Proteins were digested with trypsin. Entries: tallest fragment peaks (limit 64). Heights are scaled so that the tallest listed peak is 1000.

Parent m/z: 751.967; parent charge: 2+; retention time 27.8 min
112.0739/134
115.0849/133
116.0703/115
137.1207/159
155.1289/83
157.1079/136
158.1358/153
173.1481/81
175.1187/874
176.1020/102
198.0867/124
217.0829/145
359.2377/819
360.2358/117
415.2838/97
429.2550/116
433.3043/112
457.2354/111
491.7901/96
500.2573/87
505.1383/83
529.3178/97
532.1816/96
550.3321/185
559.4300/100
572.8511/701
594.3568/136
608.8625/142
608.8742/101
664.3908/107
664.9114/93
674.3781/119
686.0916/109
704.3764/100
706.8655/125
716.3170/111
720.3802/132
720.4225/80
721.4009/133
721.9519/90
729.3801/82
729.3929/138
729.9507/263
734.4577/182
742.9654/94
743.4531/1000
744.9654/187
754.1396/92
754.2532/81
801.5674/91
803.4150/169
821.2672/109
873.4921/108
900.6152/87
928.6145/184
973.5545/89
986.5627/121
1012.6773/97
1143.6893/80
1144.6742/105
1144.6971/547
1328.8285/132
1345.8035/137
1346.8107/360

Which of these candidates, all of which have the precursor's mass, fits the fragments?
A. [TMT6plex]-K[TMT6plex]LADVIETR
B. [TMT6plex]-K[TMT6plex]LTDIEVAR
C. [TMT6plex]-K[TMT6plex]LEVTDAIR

C, sequence [TMT6plex]-K[TMT6plex]LEVTDAIR. Looking at matched b and y ions, we get 4 for A, 5 for B and 9 for C.

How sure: very likely, 90%
Ion assignments: 743.4531 -> parent-NH3²⁺, 175.1187 -> y1, 359.2377 -> y3, 572.8511 -> b6²⁺, 1144.6971 -> b6, 928.6145 -> b4, 803.4150 -> y7, 217.0829 -> internal TD, 157.1079 -> y1-H2O, 1328.8285 -> b8, 674.3781 -> y6, 457.2354 -> y4-NH3, 559.4300 -> a1, 742.9654 -> parent-H2O²⁺, 664.9114 -> b8²⁺, 801.5674 -> a3